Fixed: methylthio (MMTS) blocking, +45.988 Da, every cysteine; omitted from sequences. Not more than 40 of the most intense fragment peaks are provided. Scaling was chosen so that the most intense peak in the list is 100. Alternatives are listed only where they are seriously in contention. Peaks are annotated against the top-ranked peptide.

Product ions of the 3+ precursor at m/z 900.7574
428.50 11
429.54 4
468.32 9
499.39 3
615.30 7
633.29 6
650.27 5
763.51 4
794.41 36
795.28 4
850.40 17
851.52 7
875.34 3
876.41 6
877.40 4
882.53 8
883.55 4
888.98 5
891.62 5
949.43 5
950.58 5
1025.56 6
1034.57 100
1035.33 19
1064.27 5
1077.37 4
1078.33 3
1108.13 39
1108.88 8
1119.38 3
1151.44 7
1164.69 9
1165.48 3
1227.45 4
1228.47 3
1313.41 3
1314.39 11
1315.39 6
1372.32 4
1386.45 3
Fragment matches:
- 650.27: y(5)
- 850.40: y(7)
- 949.43: y(8)
- 1151.44: y(10)
- 1314.39: y(11)
- 1034.57: y(19)^2
- 1108.13: y(20)^2
- 1164.69: y(21)^2
- 1386.45: b(14)
- 876.41: b(17)^2
- 1025.56: y(19)-H2O^2
- 615.30: b(6)-H2O
- 851.52: y(7) 13C
- 1315.39: y(11) 13C
Suggested sequence: EGGELFPADGDKGLYSDVSITDTWK (90%)
Mods: none
Chemical formula: C120H178N28O43
Calculated mass: 2699.2603 Da
Bond coverage: 8 of 24
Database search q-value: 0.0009
Protein's organism: Bemisia tabaci
Order not shown by the fragments: E1-E4, P7-L14, S16-D17, S19-I20, T21-K25

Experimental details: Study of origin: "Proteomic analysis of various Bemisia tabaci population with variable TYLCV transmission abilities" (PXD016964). Biological source: Bemisia tabaci. Whole-body proteomes of nine laboratory-reared whitefly populations from two cryptic species (MEAM1 and MED) differing in their ability to transmit Tomato yellow leaf curl virus were compared. The aim was to find insect and bacterial symbiont proteins associated with efficient virus transmission, with three biological and three technical replicates per population. Proteolysis: trypsin. Tandem mass spectra were obtained on LTQ Orbitrap Velos. Fragment tolerance: 0.5 m/z.